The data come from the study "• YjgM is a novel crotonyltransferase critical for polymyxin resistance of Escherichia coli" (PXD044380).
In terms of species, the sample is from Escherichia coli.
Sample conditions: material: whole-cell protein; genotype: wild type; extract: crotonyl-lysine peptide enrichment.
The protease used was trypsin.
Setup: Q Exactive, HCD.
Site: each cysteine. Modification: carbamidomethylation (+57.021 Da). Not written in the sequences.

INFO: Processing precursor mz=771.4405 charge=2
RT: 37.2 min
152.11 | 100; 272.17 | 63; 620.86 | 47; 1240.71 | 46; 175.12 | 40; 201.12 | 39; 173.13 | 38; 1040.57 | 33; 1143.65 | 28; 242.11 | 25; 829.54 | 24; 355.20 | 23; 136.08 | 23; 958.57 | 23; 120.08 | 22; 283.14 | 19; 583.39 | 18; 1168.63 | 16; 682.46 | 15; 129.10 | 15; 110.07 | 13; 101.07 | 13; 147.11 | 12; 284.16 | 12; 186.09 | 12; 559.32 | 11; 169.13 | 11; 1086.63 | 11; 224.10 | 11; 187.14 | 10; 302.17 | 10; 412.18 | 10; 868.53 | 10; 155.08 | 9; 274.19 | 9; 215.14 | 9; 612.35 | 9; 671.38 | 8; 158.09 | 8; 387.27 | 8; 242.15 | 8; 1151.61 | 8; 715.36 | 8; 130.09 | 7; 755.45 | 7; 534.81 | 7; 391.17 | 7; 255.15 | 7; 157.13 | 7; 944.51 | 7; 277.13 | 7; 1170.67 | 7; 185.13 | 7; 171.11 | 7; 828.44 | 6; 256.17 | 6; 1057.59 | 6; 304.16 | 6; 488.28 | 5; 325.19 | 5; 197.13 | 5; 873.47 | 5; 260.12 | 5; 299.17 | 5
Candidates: {"SLTPGQEFVK(+68.03)IVR": 0.99}
Elemental formula: C71H116N18O20; Calculated mass: 1540.8613 Da; Precursor error: +3.3 ppm; Intensity explained: 50%; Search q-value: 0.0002; Measured neutral mass: 1540.866 Da
Annotated peaks: y1 at 175.12, y2 at 274.19, y3 at 387.27, y4 at 583.39, y5 at 682.46, y6 at 829.54, y7 at 958.57, y8 at 1086.63, y9 at 1143.65, y10 at 1240.71, y10^2 at 620.86, y11^2 at 671.38, b2 at 201.12, b3 at 302.17, y1-17 at 158.09, y8-18^2 at 534.81, y10-17^2 at 612.35, b3-18 at 284.16, a2 at 173.13, internal-PG at 155.08, internal-GQ at 186.09, internal-LT-28 at 187.14, internal-LT-18 at 197.13, internal-LT at 215.14, internal-PGQ at 283.14, internal-PGQE at 412.18, Q immonium at 101.07, F immonium at 120.08